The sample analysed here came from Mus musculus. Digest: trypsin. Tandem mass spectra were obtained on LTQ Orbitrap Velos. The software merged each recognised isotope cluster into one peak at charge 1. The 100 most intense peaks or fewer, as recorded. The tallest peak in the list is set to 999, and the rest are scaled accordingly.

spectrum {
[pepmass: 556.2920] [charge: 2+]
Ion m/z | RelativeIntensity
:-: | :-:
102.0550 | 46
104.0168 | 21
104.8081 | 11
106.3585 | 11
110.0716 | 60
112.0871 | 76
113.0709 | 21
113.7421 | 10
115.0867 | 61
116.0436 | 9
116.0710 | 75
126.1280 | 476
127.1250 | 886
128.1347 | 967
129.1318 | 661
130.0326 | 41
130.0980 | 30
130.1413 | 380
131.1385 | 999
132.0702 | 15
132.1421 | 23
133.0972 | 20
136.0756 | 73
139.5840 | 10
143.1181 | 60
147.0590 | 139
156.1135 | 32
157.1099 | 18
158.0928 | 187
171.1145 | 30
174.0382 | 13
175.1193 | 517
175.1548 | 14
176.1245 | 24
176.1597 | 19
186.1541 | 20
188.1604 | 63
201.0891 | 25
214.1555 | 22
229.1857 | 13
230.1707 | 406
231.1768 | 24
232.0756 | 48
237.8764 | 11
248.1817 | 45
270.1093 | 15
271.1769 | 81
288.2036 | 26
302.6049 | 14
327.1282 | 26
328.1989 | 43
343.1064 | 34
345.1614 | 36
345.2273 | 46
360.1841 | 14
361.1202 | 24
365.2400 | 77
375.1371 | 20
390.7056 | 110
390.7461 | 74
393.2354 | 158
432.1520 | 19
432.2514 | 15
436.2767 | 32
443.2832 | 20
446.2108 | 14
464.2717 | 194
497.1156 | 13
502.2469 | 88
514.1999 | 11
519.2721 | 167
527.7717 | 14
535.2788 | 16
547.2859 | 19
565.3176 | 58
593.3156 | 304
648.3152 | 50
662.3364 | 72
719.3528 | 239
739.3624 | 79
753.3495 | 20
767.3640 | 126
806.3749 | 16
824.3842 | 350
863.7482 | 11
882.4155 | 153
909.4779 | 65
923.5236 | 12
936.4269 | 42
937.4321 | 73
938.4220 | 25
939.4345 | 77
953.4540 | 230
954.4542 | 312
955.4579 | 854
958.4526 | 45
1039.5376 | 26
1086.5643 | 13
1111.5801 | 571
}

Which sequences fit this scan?
(+229.16)-YAEC(+71.04)GLR
ID confidence: 99%
Lower-ranked matches: none close

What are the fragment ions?
  131.1385 reporter
  128.1347 reporter
  127.1250 reporter
  129.1318 reporter
  1111.5801 prec
  175.1193 y1
  126.1280 reporter
  230.1707 tag ion
  130.1413 reporter
  824.3842 b5
  593.3156 b3
  719.3528 y6
  464.2717 b2
  158.0928 y1-NH3
  519.2721 y4
  393.2354 b1
  767.3640 b4
  502.2469 y4-NH3
  271.1769 y2-NH3
  739.3624 a4
  365.2400 a1
  112.0871 Imm-R-NH3
  136.0756 Imm-Y
  565.3176 a3
  648.3152 y5
  102.0550 Imm-E
  345.2273 y3
  328.1989 y3-NH3
  345.1614 internal-C(+71.04)GL
  343.1064 internal-EC(+71.04)G-H2O
  436.2767 a2
  288.2036 y2
  231.1768 tag ion isotope
  361.1202 internal-EC(+71.04)G
  176.1245 y1 isotope
  132.1421 reporter isotope
  375.1371 internal-AEC(+71.04)
  547.2859 prec-H2O^2+
  157.1099 y1-H2O
  806.3749 b5-H2O
  360.1841 y6^2+

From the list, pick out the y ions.
y1, y2, y3, y4, y5 and y6.